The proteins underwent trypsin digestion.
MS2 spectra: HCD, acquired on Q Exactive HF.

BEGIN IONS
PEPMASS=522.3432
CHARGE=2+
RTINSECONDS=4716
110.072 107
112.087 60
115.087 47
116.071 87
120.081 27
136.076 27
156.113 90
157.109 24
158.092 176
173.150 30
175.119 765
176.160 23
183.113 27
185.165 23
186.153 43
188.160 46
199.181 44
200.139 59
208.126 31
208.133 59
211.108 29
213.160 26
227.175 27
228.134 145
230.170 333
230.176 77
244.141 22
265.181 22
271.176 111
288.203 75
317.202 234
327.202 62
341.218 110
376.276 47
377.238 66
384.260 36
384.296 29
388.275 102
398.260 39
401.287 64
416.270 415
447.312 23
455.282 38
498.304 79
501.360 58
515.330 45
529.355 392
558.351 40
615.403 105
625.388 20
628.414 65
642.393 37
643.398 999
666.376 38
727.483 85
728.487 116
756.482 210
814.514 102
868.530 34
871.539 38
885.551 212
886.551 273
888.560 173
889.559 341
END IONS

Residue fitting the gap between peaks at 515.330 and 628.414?
Spacing 113.084 -> leucine or isoleucine (L/I), residue mass 113.084.

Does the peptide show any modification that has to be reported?
Yes. Mods: a TMT 6/10/11-plex tag on the N-terminus.

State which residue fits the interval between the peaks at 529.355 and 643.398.
The spacing of 114.043 matches asparagine (N), whose residue mass is 114.043.

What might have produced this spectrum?
(tmt)-SVINLLR (almost certain, 99%)

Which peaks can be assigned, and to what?
175.119 [y1], 288.203 [y2], 401.287 [y3], 515.330 [y4], 628.414 [y5], 727.483 [y6], 317.202 [b1], 416.270 [b2], 529.355 [b3], 643.398 [b4], 756.482 [b5], 157.109 [y1-H2O], 158.092 [y1-NH3], 271.176 [y2-NH3], 384.260 [y3-NH3], 498.304 [y4-NH3], 398.260 [b2-H2O], 625.388 [b4-H2O], 388.275 [a2], 501.360 [a3], 615.403 [a4], 728.487 [a5], 185.165 [int. VI-CO], 199.181 [int. LL-CO], 200.139 [int. IN-CO], 213.160 [int. VI], 227.175 [int. LL], 228.134 [int. IN], 327.202 [int. VIN], 341.218 [int. INL], 112.087 [R-NH3 immonium], 230.170 [whole tag]

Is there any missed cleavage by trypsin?
Missed cleavages: none.

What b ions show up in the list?
b1, b2, b3, b4 and b5.

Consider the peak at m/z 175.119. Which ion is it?
The ion observed at m/z 175.119 is y1. It represents the last residue (R), charge 1+.